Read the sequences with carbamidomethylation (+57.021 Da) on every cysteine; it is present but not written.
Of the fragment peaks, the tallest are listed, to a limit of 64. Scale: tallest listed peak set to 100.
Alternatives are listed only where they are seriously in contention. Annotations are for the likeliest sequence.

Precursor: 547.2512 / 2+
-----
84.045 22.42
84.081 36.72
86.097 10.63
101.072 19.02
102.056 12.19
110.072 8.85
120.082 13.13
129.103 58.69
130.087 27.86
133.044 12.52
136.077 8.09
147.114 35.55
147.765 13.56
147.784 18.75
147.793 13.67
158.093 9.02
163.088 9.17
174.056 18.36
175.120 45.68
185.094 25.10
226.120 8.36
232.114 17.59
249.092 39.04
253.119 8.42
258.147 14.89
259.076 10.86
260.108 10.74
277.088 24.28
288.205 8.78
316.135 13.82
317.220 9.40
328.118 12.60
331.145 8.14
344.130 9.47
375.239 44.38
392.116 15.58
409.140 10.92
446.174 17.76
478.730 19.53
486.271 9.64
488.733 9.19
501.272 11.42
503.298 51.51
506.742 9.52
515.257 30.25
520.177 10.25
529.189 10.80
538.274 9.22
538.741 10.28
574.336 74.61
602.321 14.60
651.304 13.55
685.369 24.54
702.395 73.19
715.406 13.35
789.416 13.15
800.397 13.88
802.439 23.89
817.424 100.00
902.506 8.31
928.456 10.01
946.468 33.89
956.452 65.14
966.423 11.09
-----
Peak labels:
84.045 → imm E-H2O
86.097 → imm L/I
101.072 → imm Q
102.056 → imm E
158.093 → y1-NH3
175.120 → y1
249.092 → a2
259.076 → b2-H2O
277.088 → b2
288.205 → y2
328.118 → b3-CH4SO
375.239 → y3
392.116 → b3
486.271 → y4-NH3
503.298 → y4
515.257 → p-CH4SO^2
520.177 → b4
538.741 → p-NH3^2
574.336 → y5
685.369 → y6-NH3
702.395 → y6
800.397 → y7-NH3
817.424 → y7
928.456 → y8-H2O
946.468 → y8
Candidate: M[+15.9949]EDQAQSLR - near certain, 99%
Elemental formula: C42H72N14O18S
Backbone bonds with an ion: 8 of 8
Neutral mass: 1092.488 Da
Order taken from the database: none

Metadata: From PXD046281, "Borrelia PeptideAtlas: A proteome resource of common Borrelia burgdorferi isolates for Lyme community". Taxonomy: Borreliella burgdorferi. Sample conditions: run type: fraction series; strain: B31-5A4; extract: total proteome, high pH reversed-phase fractionation; fraction: fraction 3.